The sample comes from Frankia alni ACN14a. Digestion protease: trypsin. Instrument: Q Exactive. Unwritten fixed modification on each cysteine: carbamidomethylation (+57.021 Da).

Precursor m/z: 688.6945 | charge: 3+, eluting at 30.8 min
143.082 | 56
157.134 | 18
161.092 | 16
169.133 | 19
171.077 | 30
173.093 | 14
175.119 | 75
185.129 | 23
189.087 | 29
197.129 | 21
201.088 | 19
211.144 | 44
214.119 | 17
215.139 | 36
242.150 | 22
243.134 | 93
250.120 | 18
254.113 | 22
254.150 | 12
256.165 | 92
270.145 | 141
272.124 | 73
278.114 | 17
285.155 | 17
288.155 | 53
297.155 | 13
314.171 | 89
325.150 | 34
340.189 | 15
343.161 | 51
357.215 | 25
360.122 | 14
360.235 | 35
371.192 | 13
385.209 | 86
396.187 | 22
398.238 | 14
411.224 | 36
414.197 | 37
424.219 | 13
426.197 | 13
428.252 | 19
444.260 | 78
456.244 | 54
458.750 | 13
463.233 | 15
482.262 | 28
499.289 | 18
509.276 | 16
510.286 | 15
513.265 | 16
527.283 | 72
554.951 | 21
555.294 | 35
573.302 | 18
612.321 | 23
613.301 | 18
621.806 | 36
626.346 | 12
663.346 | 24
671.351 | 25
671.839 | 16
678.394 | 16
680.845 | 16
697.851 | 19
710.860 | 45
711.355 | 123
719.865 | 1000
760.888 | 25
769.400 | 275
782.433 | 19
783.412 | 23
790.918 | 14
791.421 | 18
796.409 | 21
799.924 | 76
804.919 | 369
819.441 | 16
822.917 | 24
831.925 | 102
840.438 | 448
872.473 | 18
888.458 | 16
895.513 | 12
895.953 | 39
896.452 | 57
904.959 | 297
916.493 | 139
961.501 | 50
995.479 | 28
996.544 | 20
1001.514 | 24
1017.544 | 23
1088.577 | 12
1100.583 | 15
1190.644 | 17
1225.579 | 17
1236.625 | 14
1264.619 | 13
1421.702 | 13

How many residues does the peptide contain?
A total of 20 residues.

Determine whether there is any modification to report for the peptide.
The answer is no.

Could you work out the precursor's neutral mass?
Computed: 2063.062 Da. Method: (m/z − 1.00728) × 3.

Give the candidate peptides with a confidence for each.
1. AALEAAVPVGMTSHREPTAR: 99%

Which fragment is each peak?
| m/z | ion |
|---|---|
| 143.082 | b2 |
| 157.134 | int. AL-28 |
| 161.092 | int. TS-28 |
| 169.133 | int. VP-28 |
| 171.077 | int. TS-18 |
| 173.093 | int. TA |
| 175.119 | y1 |
| 185.129 | int. AL |
| 189.087 | int. TS |
| 197.129 | int. VP |
| 201.088 | int. EA |
| 214.119 | y4-17^2 |
| 215.139 | int. LE-28 |
| 242.150 | int. AAV |
| 243.134 | int. LE |
| 254.113 | int. EAA-18 |
| 254.150 | int. PVG |
| 256.165 | b3 |
| 270.145 | int. PTA |
| 272.124 | int. EAA |
| 314.171 | int. ALE |
| 357.215 | a4 |
| 371.192 | int. EAAV |
| 385.209 | b4 |
| 428.252 | a5 |
| 444.260 | y4 |
| 456.244 | b5 |
| 499.289 | a6 |
| 509.276 | b6-18 |
| 527.283 | b6 |
| 555.294 | y5-18 |
| 573.302 | y5 |
| 621.806 | y11^2 |
| 626.346 | b7 |
| 710.860 | y13-18^2 |
| 711.355 | y13-17^2 |
| 719.865 | y13^2 |
| 760.888 | y14-17^2 |
| 769.400 | y14^2 |
| 796.409 | y15-17^2 |
| 804.919 | y15^2 |
| 831.925 | y16-17^2 |
| 840.438 | y16^2 |
| 895.953 | y17-18^2 |
| 896.452 | y17-17^2 |
| 904.959 | y17^2 |
| 961.501 | y18^2 |
| 1225.579 | y11-17 |
| 1421.702 | y13-17 |

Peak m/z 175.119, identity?
The signal at m/z 175.119 is annotated y1: the last residue (R), charge 1+.